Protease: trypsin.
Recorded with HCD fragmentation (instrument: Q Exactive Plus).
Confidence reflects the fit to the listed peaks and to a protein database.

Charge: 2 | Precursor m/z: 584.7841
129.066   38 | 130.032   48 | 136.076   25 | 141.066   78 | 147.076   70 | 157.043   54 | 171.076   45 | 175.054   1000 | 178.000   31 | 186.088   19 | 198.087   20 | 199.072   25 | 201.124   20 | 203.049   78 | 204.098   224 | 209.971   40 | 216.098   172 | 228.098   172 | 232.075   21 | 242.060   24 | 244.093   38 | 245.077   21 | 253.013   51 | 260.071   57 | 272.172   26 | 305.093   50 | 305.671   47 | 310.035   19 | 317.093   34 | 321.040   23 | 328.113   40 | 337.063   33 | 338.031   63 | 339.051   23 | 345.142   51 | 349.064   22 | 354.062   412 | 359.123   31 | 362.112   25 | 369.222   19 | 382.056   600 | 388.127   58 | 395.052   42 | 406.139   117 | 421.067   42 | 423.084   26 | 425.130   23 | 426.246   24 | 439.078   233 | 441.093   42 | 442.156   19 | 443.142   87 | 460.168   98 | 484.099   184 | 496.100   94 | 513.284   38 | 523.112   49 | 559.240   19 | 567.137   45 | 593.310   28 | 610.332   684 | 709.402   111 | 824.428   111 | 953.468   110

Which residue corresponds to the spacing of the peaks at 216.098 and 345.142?
The residue mass of glutamate (E) is 129.043, which matches the gap of 129.044.

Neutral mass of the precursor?
The m/z less the proton mass (1.00728), all multiplied by 2, is 1167.554 Da.

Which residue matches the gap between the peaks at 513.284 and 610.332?
The spacing of 97.048 matches proline (P), whose residue mass is 97.053.

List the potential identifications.
TNEDVPSGPPR
Posterior probability: 99%

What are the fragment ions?
198.09 b2-H2O; 199.07 b2-NH3; 216.10 b2; 272.17 y2; 305.67 y6++; 328.11 b3-NH3; 345.14 b3; 359.12 int. NED; 369.22 y3; 426.25 y4; 442.16 b4-H2O; 443.14 b4-NH3; 460.17 b4; 513.28 y5; 559.24 b5; 593.31 y6-NH3; 610.33 y6; 709.40 y7; 824.43 y8; 953.47 y9

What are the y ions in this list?
y2, y3, y4, y5, y6, y7, y8 and y9.

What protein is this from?
Receptor-type tyrosine-protein phosphatase delta (PTPRD, P23468), residues 706 to 716.